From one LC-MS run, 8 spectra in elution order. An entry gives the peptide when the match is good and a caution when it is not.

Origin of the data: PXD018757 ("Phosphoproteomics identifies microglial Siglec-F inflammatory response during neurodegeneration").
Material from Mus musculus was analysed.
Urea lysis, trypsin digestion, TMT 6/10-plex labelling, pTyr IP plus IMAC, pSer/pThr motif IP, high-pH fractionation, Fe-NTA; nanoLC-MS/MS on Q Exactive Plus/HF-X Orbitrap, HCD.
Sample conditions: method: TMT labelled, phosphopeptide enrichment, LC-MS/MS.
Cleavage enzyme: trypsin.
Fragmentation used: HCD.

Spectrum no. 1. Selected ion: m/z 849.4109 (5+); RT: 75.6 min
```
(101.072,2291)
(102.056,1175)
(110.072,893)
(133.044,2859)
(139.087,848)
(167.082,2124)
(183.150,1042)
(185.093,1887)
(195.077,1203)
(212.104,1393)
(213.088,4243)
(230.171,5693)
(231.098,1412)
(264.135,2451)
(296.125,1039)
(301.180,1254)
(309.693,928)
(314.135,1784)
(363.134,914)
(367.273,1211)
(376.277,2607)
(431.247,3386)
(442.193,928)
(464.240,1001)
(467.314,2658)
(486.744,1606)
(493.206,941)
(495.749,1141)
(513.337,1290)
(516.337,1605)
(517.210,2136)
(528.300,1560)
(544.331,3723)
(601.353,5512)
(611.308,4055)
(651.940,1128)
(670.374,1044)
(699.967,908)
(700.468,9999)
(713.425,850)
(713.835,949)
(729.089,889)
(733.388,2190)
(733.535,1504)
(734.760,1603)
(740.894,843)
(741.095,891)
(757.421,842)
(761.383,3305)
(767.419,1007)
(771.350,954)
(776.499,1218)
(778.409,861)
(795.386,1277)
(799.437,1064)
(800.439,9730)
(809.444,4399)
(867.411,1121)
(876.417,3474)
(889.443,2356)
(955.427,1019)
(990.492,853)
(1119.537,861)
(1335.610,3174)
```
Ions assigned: 376.277 -> y1+ | 733.535 -> y2+ | 367.273 -> y2++ | 651.940 -> y5++ | 700.468 -> y6++ | 467.314 -> y6+++ | 767.419 -> y14+++ | 431.247 -> b3+ | 544.331 -> b4+ | 601.353 -> b5+ | 761.383 -> b6+ | 889.443 -> b7+ | 990.492 -> b8+ | 1119.537 -> b9+ | 1335.610 -> b11+ | 516.337 -> a4+ | 733.388 -> a6+ | 296.125 -> int. TDP-H2O | 314.135 -> int. TDP | 442.193 -> int. PDTQ | 101.072 -> imm. Q | 102.056 -> imm. E | 133.044 -> imm. C(cam) | 230.171 -> tag ion
Top candidate: (tmt)-GGSLGC(cam)QTETDPDTQS(ph)PPYM(ox)GATS(ph)PPK(tmt)DK(tmt)K(tmt) (0.30) / (tmt)-GGSLGC(cam)QTETDPDTQS(ph)PPY(ph)M(ox)GATSPPK(tmt)DK(tmt)K(tmt) (0.15) / (tmt)-GGSLGC(cam)QTETDPDT(ph)QS(ph)PPYM(ox)GATSPPK(tmt)DK(tmt)K(tmt) (0.15) / (tmt)-GGSLGC(cam)QTETDPDTQS(ph)PPYM(ox)GAT(ph)SPPK(tmt)DK(tmt)K(tmt) (0.10) / something unlisted (0.30)

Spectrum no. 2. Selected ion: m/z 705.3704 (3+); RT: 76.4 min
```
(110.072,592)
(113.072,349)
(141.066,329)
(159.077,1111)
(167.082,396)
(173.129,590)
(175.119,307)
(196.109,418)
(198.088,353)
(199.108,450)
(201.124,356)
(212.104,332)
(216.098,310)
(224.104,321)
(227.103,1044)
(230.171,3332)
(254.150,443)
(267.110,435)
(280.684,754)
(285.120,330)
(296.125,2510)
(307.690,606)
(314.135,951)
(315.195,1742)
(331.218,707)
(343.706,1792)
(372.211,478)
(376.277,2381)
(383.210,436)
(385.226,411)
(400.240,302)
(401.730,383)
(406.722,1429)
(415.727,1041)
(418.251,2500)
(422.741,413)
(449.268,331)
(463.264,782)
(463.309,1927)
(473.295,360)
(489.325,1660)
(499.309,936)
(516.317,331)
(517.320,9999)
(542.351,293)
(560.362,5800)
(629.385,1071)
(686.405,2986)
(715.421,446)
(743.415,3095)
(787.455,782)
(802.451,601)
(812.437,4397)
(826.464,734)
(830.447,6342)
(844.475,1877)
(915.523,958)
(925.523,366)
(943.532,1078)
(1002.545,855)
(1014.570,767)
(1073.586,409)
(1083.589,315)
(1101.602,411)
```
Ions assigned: 376.277 -> y1+ | 463.309 -> y2+ | 560.362 -> y3+ | 280.684 -> y3++ | 331.218 -> b1+ | 418.251 -> b2+ | 517.320 -> b3+ | 743.415 -> b5+ | 830.447 -> b6+ | 943.532 -> b7+ | 1014.570 -> b8+ | 1101.602 -> b9+ | 542.351 -> y3-H2O+ | 629.385 -> y4-H3PO4+ | 315.195 -> y4-H3PO4++ | 686.405 -> y5-H3PO4+ | 343.706 -> y5-H3PO4++ | 787.455 -> y6-H3PO4+ | 844.475 -> y7-H3PO4+ | 422.741 -> y7-H3PO4++ | 1002.545 -> y9-H3PO4+ | 1073.586 -> y10-H3PO4+ | 400.240 -> b2-H2O+ | 499.309 -> b3-H2O+ | 812.437 -> b6-H2O+ | 925.523 -> b7-H2O+ | 1083.589 -> b9-H2O+ | 489.325 -> a3+ | 715.421 -> a5+ | 802.451 -> a6+ | 141.066 -> int. AS-H2O | 159.077 -> int. AS | 173.129 -> int. SI-CO | 198.088 -> int. SAG-H2O | 199.108 -> int. PE-CO | 201.124 -> int. SI | 216.098 -> int. SAG | 227.103 -> int. PE | 296.125 -> int. PES-H2O | 314.135 -> int. PES | 230.171 -> tag ion
Top candidate: (tmt)-TSVPESIASAGTGS(ph)PSK(tmt) (0.99)
Modifications: a TMT 6/10/11-plex tag on the N-terminus, phosphorylation on S14 and a TMT 6/10/11-plex tag on K17
Calculated mass: 2113.0710 Da
Error: +8.7 ppm
Protein: LIM and calponin homology domains-containing protein 1 (Limch1, Q3UH68)
Order not fixed by the main ion series: P4-E5, A10-S14

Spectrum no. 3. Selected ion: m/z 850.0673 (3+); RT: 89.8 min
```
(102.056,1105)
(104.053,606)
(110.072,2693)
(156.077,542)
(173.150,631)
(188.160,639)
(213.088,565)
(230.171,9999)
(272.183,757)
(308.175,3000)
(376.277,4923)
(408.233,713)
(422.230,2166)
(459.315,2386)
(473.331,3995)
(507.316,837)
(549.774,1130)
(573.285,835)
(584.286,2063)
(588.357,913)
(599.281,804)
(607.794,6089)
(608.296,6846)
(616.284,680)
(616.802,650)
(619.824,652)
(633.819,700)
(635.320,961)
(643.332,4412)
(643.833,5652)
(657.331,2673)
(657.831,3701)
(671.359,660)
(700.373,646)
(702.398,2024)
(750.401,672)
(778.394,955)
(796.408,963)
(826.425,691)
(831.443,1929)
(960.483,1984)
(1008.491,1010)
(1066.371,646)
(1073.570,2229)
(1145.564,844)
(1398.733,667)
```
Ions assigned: 376.277 -> y1+ | 308.175 -> b3++ | 422.230 -> b5++ | 1145.564 -> b8+ | 573.285 -> b8++ | 459.315 -> y2-CH4SO+ | 588.357 -> y3-CH4SO+ | 635.320 -> y3-NH3+ | 702.398 -> y4-CH4SO+ | 831.443 -> y5-CH4SO+ | 960.483 -> y6-CH4SO+ | 1073.570 -> y7-CH4SO+ | 826.425 -> b5-NH3+ | 607.794 -> b9-H3PO4++ | 657.331 -> b10-H3PO4++ | 778.394 -> b12-H3PO4++ | 102.056 -> imm. E | 104.053 -> imm. M | 230.171 -> tag ion | 608.296 -> b9-H3PO4++ isotope | 657.831 -> b10-H3PO4++ isotope
Top candidate: (tmt)-NRDVEMGNS(ph)VIEENEM(ox)K(tmt) (0.85) / (tmt)-NRDVEM(ox)GNS(ph)VIEENEMK(tmt) (0.05)
Modifications: a TMT 6/10/11-plex tag on the N-terminus, phosphorylation on S9, oxidation on M16 and a TMT 6/10/11-plex tag on K17
Calculated mass: 2547.1752 Da
Error: +1.9 ppm
Protein: Excitatory amino acid transporter 1 (Slc1a3, P56564)
Order not fixed by the main ion series: N1-D3, V4-E5, M6-N8, S9-M16

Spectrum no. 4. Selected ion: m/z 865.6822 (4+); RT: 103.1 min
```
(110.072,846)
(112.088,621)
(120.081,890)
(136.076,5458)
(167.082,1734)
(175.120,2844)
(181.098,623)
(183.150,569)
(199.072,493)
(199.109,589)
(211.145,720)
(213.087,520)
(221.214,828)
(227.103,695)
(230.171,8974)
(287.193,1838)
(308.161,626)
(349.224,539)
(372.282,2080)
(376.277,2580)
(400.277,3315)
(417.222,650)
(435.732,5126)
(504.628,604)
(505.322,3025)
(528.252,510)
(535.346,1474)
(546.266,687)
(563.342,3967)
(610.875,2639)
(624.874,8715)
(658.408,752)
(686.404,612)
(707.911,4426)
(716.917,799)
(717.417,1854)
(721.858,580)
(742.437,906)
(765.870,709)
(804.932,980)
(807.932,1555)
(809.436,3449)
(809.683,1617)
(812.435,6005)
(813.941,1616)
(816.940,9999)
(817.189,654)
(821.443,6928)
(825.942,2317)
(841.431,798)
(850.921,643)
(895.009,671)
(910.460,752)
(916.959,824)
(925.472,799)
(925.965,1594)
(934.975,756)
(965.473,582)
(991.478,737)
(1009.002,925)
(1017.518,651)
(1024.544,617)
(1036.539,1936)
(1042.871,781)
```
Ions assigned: 175.120 -> y1+ | 417.222 -> y3+ | 546.266 -> y4+ | 435.732 -> y7++ | 287.193 -> b1+ | 400.277 -> b2+ | 563.342 -> b3+ | 717.417 -> b5+ | 624.874 -> b8++ | 528.252 -> y4-H2O+ | 925.472 -> y16-H3PO4++ | 707.911 -> b10-H3PO4++ | 372.282 -> a2+ | 535.346 -> a3+ | 686.404 -> int. PGSSK(tmt) | 112.088 -> imm. R-NH3 | 136.076 -> imm. Y | 230.171 -> tag ion
Top candidate: (tmt)-GLYPGSSK(tmt)PS(ph)PIYISSYSS(ph)PAREQNR (0.30) / (tmt)-GLYPGSSK(tmt)PS(ph)PIYIS(ph)SYSSPAREQNR (0.10) / (tmt)-GLYPGSSK(tmt)PS(ph)PIYISS(ph)YSSPAREQNR (0.10) / (tmt)-GLYPGSSK(tmt)PS(ph)PIYISSYS(ph)SPAREQNR (0.10) / something unlisted (0.40)

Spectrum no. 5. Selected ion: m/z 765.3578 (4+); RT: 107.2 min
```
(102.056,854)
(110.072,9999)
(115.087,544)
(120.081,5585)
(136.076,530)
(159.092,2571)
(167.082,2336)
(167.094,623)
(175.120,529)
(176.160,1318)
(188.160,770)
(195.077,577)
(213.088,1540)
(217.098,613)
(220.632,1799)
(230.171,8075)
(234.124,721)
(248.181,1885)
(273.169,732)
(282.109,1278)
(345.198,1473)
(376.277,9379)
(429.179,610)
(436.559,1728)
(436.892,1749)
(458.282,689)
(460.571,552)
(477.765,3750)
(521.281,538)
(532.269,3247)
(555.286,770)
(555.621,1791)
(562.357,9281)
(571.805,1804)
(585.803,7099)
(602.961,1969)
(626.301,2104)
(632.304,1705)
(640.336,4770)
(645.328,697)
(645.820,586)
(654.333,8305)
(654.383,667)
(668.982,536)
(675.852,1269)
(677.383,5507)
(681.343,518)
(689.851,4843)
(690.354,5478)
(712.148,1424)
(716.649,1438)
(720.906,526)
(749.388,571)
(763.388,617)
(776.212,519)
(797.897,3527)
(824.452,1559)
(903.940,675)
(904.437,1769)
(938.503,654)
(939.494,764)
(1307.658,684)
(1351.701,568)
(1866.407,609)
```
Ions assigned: 376.277 -> y1+ | 562.357 -> y2+ | 677.383 -> y3+ | 824.452 -> y4+ | 938.503 -> y5+ | 345.198 -> b1+ | 458.282 -> b2+ | 477.765 -> b6++ | 521.281 -> b7++ | 585.803 -> b8++ | 1307.658 -> b9+ | 654.333 -> b9++ | 436.559 -> b9+++ | 689.851 -> b10++ | 763.388 -> b11++ | 273.169 -> y2-NH3++ | 626.301 -> y8-H2O++ | 645.328 -> b9-H2O++ | 645.820 -> b9-NH3++ | 681.343 -> b10-NH3++ | 797.897 -> b12-H3PO4++ | 903.940 -> b14-H3PO4++ | 213.088 -> int. PD | 102.056 -> imm. E | 110.072 -> imm. H | 120.081 -> imm. F | 159.092 -> imm. W | 230.171 -> tag ion | 436.892 -> b9+++ isotope | 690.354 -> b10++ isotope
Top candidate: (tmt)-DLQRPDSEHAFS(ph)PDSENFDWK(tmt) (0.98)
Modifications: a TMT 6/10/11-plex tag on the N-terminus, phosphorylation on S12 and a TMT 6/10/11-plex tag on K21
Calculated mass: 3057.3911 Da
Error: +3.6 ppm
Protein: Adenomatous polyposis coli protein (Apc, B2RUG9)
Order not fixed by the main ion series: Q3-D6, S12-E16

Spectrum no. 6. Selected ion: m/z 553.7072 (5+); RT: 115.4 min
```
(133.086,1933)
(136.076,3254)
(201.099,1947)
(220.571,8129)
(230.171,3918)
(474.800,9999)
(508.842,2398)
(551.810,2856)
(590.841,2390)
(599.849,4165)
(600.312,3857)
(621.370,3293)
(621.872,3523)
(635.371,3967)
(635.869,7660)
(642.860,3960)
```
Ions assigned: 551.810 -> y7++ | 474.800 -> b4++ | 599.849 -> b6++ | 635.371 -> b7++ | 642.860 -> y9-H3PO4++ | 590.841 -> b6-H2O++ | 136.076 -> imm. Y | 230.171 -> tag ion
Top candidate: (tmt)-FVDK(tmt)YSALLS(ph)PSEQEK(tmt)R (0.85) / something unlisted (0.15)
Modifications: a TMT 6/10/11-plex tag on the N-terminus, a TMT 6/10/11-plex tag on K4, phosphorylation on S10 and a TMT 6/10/11-plex tag on K16
Calculated mass: 2763.4817 Da
Error: +6.5 ppm
Protein: Arf-GAP with coiled-coil, ANK repeat and PH domain-containing protein 2 (Acap2, Q6ZQK5)
Order not fixed by the main ion series: F1-K4, Y5-S6, L8-S10, P11-R17

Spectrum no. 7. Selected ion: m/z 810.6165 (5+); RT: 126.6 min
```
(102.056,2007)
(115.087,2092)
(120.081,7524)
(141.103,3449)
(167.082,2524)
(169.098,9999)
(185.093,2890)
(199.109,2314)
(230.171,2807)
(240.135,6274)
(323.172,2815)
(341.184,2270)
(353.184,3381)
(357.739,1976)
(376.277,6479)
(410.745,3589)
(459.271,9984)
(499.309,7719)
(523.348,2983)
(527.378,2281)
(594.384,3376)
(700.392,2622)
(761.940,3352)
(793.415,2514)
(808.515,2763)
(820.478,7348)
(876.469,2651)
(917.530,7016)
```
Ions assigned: 376.277 -> y1+ | 523.348 -> y2+ | 594.384 -> y3+ | 820.478 -> y5+ | 410.745 -> y5++ | 917.530 -> y6+ | 459.271 -> y6++ | 793.415 -> b5+ | 499.309 -> b3-H3PO4+ | 808.515 -> b6-H3PO4+ | 700.392 -> b13-H3PO4++ | 141.103 -> int. PA-CO | 167.082 -> int. PS-H2O | 169.098 -> int. PA | 185.093 -> int. PS | 199.109 -> int. TP | 240.135 -> int. PAA | 341.184 -> int. PAAT | 353.184 -> int. PAPS | 102.056 -> imm. E | 120.081 -> imm. F | 230.171 -> tag ion
Top candidate: (tmt)-SLS(ph)PVLPAAHGSAPASDPC(cam)FPAPSPAPAATPPEAFK(tmt) (0.85) / (tmt)-S(ph)LSPVLPAAHGSAPASDPC(cam)FPAPSPAPAATPPEAFK(tmt) (0.05)
Modifications: a TMT 6/10/11-plex tag on the N-terminus, phosphorylation on S3, carbamidomethylation on C19 and a TMT 6/10/11-plex tag on K36
Calculated mass: 4048.0211 Da
Error: +6.2 ppm
Protein: Rho guanine nucleotide exchange factor 18 (Arhgef18, Q6P9R4)
Order not fixed by the main ion series: S1-V5, L6-T30, P32-E33

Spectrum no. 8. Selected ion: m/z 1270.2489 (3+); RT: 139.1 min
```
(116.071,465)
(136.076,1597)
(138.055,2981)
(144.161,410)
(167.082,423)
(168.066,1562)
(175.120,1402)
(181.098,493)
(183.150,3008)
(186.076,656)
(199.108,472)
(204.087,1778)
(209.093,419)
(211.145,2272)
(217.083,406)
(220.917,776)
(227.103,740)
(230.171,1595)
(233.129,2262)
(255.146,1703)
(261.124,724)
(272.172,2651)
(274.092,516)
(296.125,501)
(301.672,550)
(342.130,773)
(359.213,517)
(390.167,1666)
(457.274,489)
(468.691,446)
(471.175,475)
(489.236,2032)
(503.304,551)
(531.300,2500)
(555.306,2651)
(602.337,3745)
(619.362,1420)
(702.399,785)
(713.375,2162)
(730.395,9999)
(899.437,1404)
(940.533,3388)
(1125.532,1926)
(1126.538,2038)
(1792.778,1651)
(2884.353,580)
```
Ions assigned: 175.120 -> y1+ | 272.172 -> y2+ | 555.306 -> y4+ | 713.375 -> y6+ | 899.437 -> y8+ | 1125.532 -> y10+ | 359.213 -> b1+ | 531.300 -> b3+ | 602.337 -> b4+ | 730.395 -> b5+ | 940.533 -> b7+ | 255.146 -> y2-NH3+ | 1792.778 -> y17-H3PO4+ | 503.304 -> a3+ | 702.399 -> a5+ | 181.098 -> int. TP-H2O | 183.150 -> int. PL-CO | 199.108 -> int. TP | 209.093 -> int. EP-H2O | 211.145 -> int. PL | 217.083 -> int. DT | 227.103 -> int. EP | 233.129 -> int. PY-CO | 261.124 -> int. PY | 342.130 -> int. PED | 390.167 -> int. PYE | 471.175 -> int. EPED | 489.236 -> int. PLYD | 136.076 -> imm. Y | 230.171 -> tag ion | 1126.538 -> y10+ isotope
Top candidate: (tmt)-ETAAQPLPLYDTPYEPEDEGAS(ph)PEGEGTPWPR (0.80) / something unlisted (0.20)